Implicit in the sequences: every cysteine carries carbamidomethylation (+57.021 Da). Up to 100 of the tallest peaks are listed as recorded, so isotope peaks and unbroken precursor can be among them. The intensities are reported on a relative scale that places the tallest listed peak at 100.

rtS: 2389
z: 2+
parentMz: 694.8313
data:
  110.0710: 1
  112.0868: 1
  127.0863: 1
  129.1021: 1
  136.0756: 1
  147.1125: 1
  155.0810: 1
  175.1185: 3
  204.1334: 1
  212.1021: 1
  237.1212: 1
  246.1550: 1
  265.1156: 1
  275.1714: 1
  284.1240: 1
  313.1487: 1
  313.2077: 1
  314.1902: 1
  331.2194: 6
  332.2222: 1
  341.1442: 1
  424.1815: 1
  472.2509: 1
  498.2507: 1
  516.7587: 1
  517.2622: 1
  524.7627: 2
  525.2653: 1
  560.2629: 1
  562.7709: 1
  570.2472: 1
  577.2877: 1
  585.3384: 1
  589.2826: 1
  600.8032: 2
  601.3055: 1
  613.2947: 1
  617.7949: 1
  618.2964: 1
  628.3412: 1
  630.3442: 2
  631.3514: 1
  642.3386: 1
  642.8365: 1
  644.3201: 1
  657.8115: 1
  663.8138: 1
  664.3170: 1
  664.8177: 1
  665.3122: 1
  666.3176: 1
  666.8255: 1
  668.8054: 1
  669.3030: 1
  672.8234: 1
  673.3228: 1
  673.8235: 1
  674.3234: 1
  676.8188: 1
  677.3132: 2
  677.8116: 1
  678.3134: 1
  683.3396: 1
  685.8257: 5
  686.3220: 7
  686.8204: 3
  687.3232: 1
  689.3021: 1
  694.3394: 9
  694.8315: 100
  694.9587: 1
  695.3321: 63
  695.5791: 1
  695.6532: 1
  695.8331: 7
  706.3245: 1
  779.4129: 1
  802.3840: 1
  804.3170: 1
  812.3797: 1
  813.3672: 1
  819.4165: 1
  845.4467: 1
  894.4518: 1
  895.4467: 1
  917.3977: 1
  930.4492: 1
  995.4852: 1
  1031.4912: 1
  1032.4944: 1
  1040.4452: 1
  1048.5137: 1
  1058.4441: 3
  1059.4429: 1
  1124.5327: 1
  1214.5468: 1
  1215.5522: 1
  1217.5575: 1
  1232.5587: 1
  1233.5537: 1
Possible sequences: {"GPGETQLEMDRR": 0.99}
Elemental formula: C55H93N19O21S; Precursor error: -2.4 ppm; Bonds covered: 9 of 11; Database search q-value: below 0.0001; Observed mass: 1387.648 Da
Annotated peaks: 112.09 (immonium R-NH3); 127.09 (a2); 155.08 (b2); 175.12 (y1); 212.10 (b3); 284.12 (int(PGE)); 313.15 (a4); 313.21 (y2-H2O); 314.19 (y2-NH3); 331.22 (y2); 332.22 (y2 M+1); 341.14 (b4); 424.18 (b5-H2O); 524.76 (y8++); 525.27 (y8++ M+1); 560.26 (y4-NH3); 570.25 (b6); 577.29 (y4); 589.28 (y9++); 617.79 (y10++); 618.30 (y10++ M+1); 657.81 (y11-NH3++); 666.32 (y11++); 666.83 (y11++ M+1); 683.34 (b7); 685.83 (prec-H2O++); 686.32 (prec-NH3++); 686.82 (prec-NH3++ M+1); 687.32 (prec-NH3++ M+2); 689.30 (y5-NH3); 694.83 (prec++); 695.33 (prec++ M+1); 695.83 (prec++ M+2); 706.32 (y5); 802.38 (y6-NH3); 812.38 (b8); 819.42 (y6); 930.45 (y7-NH3); 1031.49 (y8-NH3); 1032.49 (y8-NH3 M+1); 1040.45 (b10-H2O); 1048.51 (y8); 1058.44 (b10); 1059.44 (b10 M+1); 1214.55 (b11); 1215.55 (b11 M+1); 1217.56 (y10-NH3)

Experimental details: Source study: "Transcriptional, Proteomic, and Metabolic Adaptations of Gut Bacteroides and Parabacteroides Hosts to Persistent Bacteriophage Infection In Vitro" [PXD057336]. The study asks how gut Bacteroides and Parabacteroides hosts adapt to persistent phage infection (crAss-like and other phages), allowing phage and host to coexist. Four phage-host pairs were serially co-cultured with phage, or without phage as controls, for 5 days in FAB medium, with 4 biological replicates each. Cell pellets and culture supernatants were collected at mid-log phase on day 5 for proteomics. Enzymatic digestion was performed using trypsin. Fragmentation: HCD; instrument: Orbitrap Exploris 480.